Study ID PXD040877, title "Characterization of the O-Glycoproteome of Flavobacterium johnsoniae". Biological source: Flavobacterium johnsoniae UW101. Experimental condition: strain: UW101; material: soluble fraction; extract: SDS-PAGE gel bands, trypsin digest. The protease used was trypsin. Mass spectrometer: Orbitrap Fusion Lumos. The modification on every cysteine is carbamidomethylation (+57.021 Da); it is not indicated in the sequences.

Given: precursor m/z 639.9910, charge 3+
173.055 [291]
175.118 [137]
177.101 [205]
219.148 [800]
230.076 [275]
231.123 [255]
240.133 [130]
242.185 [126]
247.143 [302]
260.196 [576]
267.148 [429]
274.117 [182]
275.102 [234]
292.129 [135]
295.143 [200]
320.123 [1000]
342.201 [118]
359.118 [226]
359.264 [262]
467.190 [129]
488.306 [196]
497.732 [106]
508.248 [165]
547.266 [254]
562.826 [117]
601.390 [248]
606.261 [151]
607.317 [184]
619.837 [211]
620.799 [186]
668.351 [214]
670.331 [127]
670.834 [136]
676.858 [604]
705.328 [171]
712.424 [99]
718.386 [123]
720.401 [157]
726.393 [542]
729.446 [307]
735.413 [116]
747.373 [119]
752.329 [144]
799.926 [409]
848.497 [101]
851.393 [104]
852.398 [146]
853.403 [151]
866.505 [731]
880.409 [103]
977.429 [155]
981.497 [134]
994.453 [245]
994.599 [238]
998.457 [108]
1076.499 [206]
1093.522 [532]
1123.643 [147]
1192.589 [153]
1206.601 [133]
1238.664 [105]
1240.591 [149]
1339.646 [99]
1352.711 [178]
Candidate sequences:
1. DGFFVNDEKHQLEVIK, 99%
PTMs: none
Chemical formula: C87H132N22O27
Calculated monoisotopic mass: 1916.9632 Da
Precursor error: -6.3 ppm
Backbone bonds with an ion: 13 of 15
Source protein: Candidate deacetylase Carbohydrate esterase family 14 (Fjoh_4717, A5FAR1)
Protein positions: 75-90
Neutral mass: 1916.951 Da
Order not shown by the fragments: D1-G2, I15-K16
Fragment assignments:
y2 260.196
y3 359.264
y4 488.306
y5 601.390
y6 729.446
y7 866.505
y8 994.599
y9 1123.643
y10 1238.664
y10²⁺ 619.837
y11 1352.711
y11²⁺ 676.858
y12²⁺ 726.393
y13²⁺ 799.926
b2 173.055
b3 320.123
b4 467.190
y2-H2O 242.185
y6-NH3 712.424
y7-H2O 848.497
y11-NH3²⁺ 668.351
a3 292.129
internal FV-CO 219.148
internal ND 230.076
internal FV 247.143
internal FF-CO 267.148
internal FF 295.143
internal LEV 342.201
internal NDE 359.118
internal HQLE 508.248